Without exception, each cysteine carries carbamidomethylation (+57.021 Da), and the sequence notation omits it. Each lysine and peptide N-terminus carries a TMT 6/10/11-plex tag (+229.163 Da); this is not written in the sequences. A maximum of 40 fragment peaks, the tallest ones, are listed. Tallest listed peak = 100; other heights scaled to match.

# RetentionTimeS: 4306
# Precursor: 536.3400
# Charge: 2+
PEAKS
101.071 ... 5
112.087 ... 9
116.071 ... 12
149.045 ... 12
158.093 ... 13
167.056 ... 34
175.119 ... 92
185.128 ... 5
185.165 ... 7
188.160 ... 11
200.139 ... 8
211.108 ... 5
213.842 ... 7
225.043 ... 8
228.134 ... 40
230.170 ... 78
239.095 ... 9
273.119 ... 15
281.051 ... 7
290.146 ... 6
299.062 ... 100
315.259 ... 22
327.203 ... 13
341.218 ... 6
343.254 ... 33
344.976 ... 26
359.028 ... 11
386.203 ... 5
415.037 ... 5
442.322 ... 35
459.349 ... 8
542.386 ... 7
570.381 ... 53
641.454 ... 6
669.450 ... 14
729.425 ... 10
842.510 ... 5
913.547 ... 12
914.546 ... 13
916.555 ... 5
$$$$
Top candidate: IVQVIDR (high)
Modified residues: only the fixed ones | Molecular formula: C45[13C]4H87N12[15N]O13 | Monoisotopic mass: 1070.6651 Da | Cleavages seen: 6 of 6 | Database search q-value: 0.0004 | Protein: E3 ubiquitin-protein ligase Bre1 (Bre1, Q9VRP9) | Species: Drosophila melanogaster | Residues the ladder does not order: none
Fragment annotation: y1 at 175.12, whole tag at 230.17, b3 at 570.38, b2 at 442.32, b1 at 343.25, a1 at 315.26, y2-NH3 at 273.12, b4 at 669.45, y1-NH3 at 158.09, internal VQV at 327.20, y6 at 729.43, imm(R-NH3) at 112.09, a3 at 542.39, y2 at 290.15, a4 at 641.45, internal QVI at 341.22, y3-NH3 at 386.20, imm(Q) at 101.07

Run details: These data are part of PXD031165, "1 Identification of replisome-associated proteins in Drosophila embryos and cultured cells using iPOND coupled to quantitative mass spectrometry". The specimen is from Drosophila melanogaster. The sample: material: whole embryos; time: 3-5 h after egg laying (post-MZT); extract: iPOND streptavidin pull-down of EdU-labelled nascent chromatin; multiplexed conditions: EdU pulse and thymidine chase replicates. Digestion protease: trypsin. Fragmentation by HCD.